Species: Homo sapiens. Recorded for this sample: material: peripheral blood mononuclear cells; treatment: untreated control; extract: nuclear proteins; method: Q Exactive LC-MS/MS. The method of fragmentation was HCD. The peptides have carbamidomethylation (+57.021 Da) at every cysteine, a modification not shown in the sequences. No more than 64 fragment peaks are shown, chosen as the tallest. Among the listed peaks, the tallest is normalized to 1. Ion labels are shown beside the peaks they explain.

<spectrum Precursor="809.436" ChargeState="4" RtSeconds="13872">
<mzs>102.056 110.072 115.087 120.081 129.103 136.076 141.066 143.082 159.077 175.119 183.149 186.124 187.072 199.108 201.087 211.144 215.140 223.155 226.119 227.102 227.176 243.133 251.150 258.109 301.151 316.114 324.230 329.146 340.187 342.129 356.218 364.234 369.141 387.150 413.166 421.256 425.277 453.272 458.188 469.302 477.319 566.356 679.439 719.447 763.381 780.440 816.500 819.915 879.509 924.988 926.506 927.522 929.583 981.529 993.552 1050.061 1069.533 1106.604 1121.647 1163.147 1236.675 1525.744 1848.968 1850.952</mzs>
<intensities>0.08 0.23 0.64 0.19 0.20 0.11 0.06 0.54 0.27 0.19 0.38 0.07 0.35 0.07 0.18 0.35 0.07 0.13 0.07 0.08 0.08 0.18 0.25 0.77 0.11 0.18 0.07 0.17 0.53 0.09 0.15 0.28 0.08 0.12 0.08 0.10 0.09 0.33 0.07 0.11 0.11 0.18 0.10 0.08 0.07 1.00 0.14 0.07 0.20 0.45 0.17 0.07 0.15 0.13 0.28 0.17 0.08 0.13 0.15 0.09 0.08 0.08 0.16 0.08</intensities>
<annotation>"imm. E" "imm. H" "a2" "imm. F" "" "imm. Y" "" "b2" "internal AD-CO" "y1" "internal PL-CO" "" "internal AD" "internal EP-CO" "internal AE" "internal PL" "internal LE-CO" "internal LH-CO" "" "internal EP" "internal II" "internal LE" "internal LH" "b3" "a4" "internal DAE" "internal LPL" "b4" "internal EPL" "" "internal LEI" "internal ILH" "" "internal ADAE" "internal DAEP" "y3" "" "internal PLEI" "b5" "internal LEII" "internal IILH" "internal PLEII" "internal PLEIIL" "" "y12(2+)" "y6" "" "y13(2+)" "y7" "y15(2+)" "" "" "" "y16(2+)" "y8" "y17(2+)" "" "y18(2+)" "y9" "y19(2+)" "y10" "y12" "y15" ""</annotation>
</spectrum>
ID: AADAEPLEIILHLPLLCEDKNVPYVFVR
P(correct): 99%
Calculated monoisotopic mass: 3233.7159 Da; Matched intensity: 88%; Protein match: NHP2-like protein 1 (SNU13, P55769); Neutral mass: 3233.715 Da; Residues the ladder does not order: P6-I9, P14-L15, C17-E18, P23-V25, F26-V27